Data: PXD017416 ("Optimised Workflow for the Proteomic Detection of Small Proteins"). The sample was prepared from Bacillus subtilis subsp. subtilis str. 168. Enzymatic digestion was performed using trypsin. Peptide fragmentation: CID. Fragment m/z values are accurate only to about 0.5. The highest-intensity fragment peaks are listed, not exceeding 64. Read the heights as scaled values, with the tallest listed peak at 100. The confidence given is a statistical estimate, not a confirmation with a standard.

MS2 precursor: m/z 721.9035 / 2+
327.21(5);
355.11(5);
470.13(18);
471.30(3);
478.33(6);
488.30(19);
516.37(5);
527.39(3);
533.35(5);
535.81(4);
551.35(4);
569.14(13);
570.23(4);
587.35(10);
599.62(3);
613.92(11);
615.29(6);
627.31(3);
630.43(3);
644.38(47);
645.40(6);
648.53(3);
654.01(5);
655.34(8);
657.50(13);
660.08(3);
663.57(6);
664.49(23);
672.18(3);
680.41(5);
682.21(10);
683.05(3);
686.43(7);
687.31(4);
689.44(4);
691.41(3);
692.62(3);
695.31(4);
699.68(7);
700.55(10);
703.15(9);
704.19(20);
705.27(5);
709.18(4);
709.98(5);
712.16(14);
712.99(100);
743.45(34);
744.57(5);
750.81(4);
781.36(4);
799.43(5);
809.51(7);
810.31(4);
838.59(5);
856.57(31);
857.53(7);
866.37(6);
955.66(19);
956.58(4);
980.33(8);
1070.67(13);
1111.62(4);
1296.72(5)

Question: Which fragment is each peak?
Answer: y6+ 644.38, y7+ 743.45, y8+ 856.57, y9+ 955.66, y10+ 1070.67, y10++ 535.81, y12++ 613.92, y13++ 657.50, b7+ 700.55, b8+ 799.43, b11+ 1111.62, y6-NH3+ 627.31, b4-H2O+ 355.11, b5-H2O+ 470.13, b8-H2O+ 781.36, y4+ or b5+ 488.30, b6+ or y5+ 587.35, parent-H2O++ 712.99, y6+ M+1 645.40, y7+ M+1 744.57, y8+ M+1 857.53, y9+ M+1 956.58

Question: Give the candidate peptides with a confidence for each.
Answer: ESGVDVIVGVRQGK [very high, 99%]

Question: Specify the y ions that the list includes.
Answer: y6, y7, y8, y9, y10, y12 and y13.

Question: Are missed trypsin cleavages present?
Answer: missed=1; after R11.

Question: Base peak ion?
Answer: What appears at m/z 712.99 is parent-H2O++, namely the whole peptide after loss of water.

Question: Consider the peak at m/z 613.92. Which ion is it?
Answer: The ion y12++ gives the peak at m/z 613.92; it corresponds to the last 12 residues (GVDVIVGVRQGK), charge 2+.